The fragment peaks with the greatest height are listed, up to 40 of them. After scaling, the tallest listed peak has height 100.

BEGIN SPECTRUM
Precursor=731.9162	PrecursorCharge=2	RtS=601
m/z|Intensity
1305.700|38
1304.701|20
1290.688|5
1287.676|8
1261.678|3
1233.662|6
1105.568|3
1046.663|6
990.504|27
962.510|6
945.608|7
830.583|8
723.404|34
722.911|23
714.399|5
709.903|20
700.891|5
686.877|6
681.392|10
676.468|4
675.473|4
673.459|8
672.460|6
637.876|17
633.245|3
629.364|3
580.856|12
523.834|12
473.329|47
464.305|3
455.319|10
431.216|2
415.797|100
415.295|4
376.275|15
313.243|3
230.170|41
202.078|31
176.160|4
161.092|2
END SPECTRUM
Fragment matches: 376.275 y1 +K(tmt) | 473.329 y2 +P | 830.583 y3 +K(tmt) | 945.608 y4 +D | 1046.663 y5 +T | 523.834 y5^2 | 580.856 y6^2 +N | 637.876 y7^2 +N | 681.392 y8^2 +S | 633.245 b6 | 990.504 b7 +K(tmt) | 455.319 y2-H2O | 464.305 y4-H2O^2 | 629.364 y7-NH3^2 | 161.092 a2 | 962.510 a7 | 722.911 parent-H2O^2 | 723.404 parent-NH3^2 | 230.170 cleaved tag
Top candidate: TSNNTDK(tmt)PK(tmt)
How sure: almost certain, 99%
Chemical formula: C56[13C]8H109N15[15N]2O21
Precursor mass error: -1.0 ppm
Share of listed intensity explained: 50%
Protein: Leucine--tRNA ligase (leuS, A0A0N1KSZ6)
Protein positions: 24-32
Observed mass: 1461.818 Da
Residues the ladder does not order: none

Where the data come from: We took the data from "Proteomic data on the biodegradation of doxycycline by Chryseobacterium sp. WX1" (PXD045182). Sample from Chryseobacterium sp. P567. Experimental condition: strain: WX1; material: cells; time: 24 h; medium: doxycycline degradation medium. enzyme=trypsin. How were the spectra acquired? On Orbitrap Exploris 480, using HCD.